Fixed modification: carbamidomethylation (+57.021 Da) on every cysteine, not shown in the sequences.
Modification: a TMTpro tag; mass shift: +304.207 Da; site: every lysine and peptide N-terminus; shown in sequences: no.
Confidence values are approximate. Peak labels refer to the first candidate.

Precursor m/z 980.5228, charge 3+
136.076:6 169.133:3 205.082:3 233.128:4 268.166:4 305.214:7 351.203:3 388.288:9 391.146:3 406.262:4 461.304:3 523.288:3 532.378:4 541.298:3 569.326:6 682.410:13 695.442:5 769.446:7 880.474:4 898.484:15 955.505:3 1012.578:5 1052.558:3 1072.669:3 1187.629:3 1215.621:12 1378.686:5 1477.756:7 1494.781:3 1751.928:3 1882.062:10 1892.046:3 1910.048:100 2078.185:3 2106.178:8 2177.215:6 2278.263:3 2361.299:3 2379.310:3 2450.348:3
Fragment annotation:
* 136.076 = Imm-Y
* 205.082 = y2
* 268.166 = internal PVA
* 305.214 = tag ion
* 391.146 = y4
* 406.262 = b1
* 532.378 = internal VK
* 541.298 = internal PVATTA
* 569.326 = b2
* 682.410 = b3
* 695.442 = internal YVK
* 769.446 = b4
* 880.474 = b5-18
* 898.484 = b5
* 955.505 = b6
* 1052.558 = b7
* 1187.629 = a8
* 1215.621 = b8
* 1378.686 = b9
* 1477.756 = b10
* 1882.062 = a11
* 1892.046 = b11-18
* 1910.048 = b11
* 2078.185 = a13
* 2106.178 = b13
* 2177.215 = b14
* 2278.263 = b15
* 2361.299 = b16-18
* 2379.310 = b16
* 2450.348 = b17
Proposed peptide: TYLSEGPYYVKPVATTAVEGAD
Match confidence: high
Chemical formula: C122[13C]14H209N25[15N]4O42; Mass error: +0.2 ppm; Bond coverage: 18 of 21; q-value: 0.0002; Observed mass: 2938.547 Da

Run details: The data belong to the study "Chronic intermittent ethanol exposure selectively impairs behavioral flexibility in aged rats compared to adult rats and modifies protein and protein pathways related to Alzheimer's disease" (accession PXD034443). Organism of origin: Rattus norvegicus. The digestion used trypsin. Measured on Q Exactive HF.